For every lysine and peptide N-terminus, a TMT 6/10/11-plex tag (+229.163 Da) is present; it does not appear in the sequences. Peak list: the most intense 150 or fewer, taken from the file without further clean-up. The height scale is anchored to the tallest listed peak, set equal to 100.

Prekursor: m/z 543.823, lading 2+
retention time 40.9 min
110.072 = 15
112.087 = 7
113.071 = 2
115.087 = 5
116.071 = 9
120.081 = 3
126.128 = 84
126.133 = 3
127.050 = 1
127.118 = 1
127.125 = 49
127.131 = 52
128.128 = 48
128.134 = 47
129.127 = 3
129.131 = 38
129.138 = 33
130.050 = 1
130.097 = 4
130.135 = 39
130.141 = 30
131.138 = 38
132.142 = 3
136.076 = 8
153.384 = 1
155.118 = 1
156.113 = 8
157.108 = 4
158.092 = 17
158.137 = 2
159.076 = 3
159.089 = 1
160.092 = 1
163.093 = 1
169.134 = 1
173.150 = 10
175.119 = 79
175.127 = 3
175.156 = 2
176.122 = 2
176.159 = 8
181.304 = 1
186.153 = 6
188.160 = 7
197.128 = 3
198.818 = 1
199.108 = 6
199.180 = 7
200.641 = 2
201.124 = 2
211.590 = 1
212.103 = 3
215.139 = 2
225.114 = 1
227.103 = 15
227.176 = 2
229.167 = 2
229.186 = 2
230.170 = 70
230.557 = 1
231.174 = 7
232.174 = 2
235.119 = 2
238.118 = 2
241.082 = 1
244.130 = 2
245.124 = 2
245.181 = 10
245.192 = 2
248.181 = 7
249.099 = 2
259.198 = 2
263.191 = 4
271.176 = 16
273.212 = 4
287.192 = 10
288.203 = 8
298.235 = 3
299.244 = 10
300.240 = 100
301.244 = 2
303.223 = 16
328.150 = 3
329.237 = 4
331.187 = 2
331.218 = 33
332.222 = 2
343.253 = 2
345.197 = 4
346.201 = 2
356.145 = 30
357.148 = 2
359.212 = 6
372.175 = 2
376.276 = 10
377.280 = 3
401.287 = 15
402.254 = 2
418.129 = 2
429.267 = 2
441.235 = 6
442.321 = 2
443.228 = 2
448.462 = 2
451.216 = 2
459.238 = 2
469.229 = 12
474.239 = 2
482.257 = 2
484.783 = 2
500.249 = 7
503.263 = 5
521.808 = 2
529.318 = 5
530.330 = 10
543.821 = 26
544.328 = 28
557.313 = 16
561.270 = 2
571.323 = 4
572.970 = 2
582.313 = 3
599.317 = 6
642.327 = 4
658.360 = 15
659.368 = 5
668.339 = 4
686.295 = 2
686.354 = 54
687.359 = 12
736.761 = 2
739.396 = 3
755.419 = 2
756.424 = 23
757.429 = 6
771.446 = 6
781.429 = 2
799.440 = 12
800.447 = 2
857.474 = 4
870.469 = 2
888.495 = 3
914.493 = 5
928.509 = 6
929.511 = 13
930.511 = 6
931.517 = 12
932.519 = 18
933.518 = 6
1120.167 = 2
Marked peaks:
y1	175.119
y2	288.203
y3	401.287
y4	530.330
y6	756.424
b1	331.218
b3	557.313
b4	686.354
b5	799.440
y1-18	157.108
y1-17	158.092
y2-17	271.176
y6-17	739.396
b4-18	668.339
b5-18	781.429
a1	303.223
a3	529.318
a4	658.360
a5	771.446
precursor^2+	543.821
int PEE	356.145
int EEI	372.175
int PEEI	469.229
int PEEIL	582.313
imm(R-17)	112.087
whole tag	230.170
tag reporter	126.128
tag reporter	126.133
tag reporter	127.125
tag reporter	127.131
tag reporter	128.128
tag reporter	128.134
tag reporter	129.127
tag reporter	129.131
tag reporter	129.138
tag reporter	130.135
tag reporter	130.141
tag reporter	131.138
tag reporter iso1	132.142
y1 iso1	176.122
whole tag iso1	231.174
b1 iso1	332.222
int PEE iso1	357.148
a4 iso1	659.368
b4 iso1	687.359
y6 iso1	757.429
b5 iso1	800.447
Candidate: TPEEILR
Certainty: 0.95
Modifications: only the fixed ones
Elemental formula: C45[13C]4H84N11[15N]O15
Calculated mass: 1085.6284 Da
Intensity explained: 65%
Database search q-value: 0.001
Source protein: Desiccation-related protein PCC13-62 (KIW84_014454, A0A9D5BN09)
Protein's organism: Pisum sativum
Observed mass: 1085.631 Da

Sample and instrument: Sample organism: Lathyrus oleraceus subsp. oleraceus. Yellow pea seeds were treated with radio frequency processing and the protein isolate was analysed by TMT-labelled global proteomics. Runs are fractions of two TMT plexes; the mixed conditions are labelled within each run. Sample conditions: material: seed protein isolate. Proteins were cut into peptides with trypsin. MS/MS on Q Exactive, fragmentation by HCD.